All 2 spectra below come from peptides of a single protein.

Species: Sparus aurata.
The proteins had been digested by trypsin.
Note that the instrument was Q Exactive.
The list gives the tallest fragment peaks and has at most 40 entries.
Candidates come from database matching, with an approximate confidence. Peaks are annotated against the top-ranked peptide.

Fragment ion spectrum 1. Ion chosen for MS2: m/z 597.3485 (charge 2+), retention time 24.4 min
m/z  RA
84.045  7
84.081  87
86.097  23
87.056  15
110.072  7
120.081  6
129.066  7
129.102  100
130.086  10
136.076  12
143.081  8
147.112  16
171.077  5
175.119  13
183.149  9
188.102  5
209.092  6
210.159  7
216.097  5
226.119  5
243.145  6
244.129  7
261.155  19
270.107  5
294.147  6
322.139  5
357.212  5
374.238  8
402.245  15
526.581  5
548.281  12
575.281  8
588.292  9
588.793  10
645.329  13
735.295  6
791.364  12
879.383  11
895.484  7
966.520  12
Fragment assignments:
imm. K-17 84.081
imm. L/I 86.097
imm. N 87.056
y1-18 129.102
y1-17 130.086
imm. Y 136.076
y1 147.112
b2-18 210.159
y2-18 243.145
y2-17 244.129
y2 261.155
int(TGY) 322.139
y3-17 357.212
y3 374.238
y8 895.484
y9 966.520
Best hit: KVATGYTVINK
How sure: 99%

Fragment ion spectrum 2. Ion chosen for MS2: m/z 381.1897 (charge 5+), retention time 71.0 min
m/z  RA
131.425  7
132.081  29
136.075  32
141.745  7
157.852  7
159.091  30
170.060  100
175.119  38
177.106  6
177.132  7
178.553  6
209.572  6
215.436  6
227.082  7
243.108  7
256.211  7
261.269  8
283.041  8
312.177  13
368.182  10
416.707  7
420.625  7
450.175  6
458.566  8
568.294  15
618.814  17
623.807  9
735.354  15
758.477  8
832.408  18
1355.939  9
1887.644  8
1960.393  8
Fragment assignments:
imm. Y 136.075
imm. W 159.091
y1 175.119
y2 312.177
y5^2+ 368.182
y6^2+ 416.707
y10^3+ 458.566
y8^2+ 568.294
y9^2+ 618.814
b11-18^2+ 623.807
y5 735.354
y6 832.408
Best hit: WGVADHTFRPPYYHR
How sure: 99%

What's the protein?
Homogentisate 1,2-dioxygenase (HGD, A0A671WHY1).

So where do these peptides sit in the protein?
KVATGYTVINK (233-243), WGVADHTFRPPYYHR (317-331).

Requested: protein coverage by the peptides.
Of 456 residues, they cover 26 (6%).